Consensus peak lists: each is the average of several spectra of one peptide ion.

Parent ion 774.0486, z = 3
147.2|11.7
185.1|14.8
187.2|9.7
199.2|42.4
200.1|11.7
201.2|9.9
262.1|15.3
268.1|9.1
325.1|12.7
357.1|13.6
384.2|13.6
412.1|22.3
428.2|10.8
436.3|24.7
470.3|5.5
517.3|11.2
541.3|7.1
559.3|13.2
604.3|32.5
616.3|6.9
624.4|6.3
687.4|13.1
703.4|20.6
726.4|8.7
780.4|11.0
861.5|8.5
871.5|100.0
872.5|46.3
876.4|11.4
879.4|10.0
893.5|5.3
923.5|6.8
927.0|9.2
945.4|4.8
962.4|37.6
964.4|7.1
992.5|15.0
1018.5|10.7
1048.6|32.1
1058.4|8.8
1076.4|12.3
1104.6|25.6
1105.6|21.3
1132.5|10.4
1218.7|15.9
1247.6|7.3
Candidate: SPNLFQC[Carbamidomethyl]DLLNM[Oxidation]PAVSQLEK (firm, 99%)
PTMs: carbamidomethylation on C7 and oxidation on M12; Elemental formula: C100H162N26O33S2; Explained intensity: 52%; Bond coverage: 12 of 19; Order not fixed by the main ion series: S1-P2, N3-L4, C7-D8, P13-A14, Q17-E19
Assigned peaks: y1 (147.2), b2 (185.1), b4 (412.1), y8 2+ (436.3), y4 (517.3), b5-H2O (541.3), b5 (559.3), y5 (604.3), b6 (687.4), y6 (703.4), y8 (871.5), y8 13C (872.5), b16-H2O 2+ (893.5), b8-NH3 (945.4), b8 (962.4), y9 (1018.5), b9-NH3 (1058.4), y10 (1132.5)

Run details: The sample analysed here came from Zea mays. Fragmentation = HCD. MS2 resolution: low (0.5 m/z tolerance).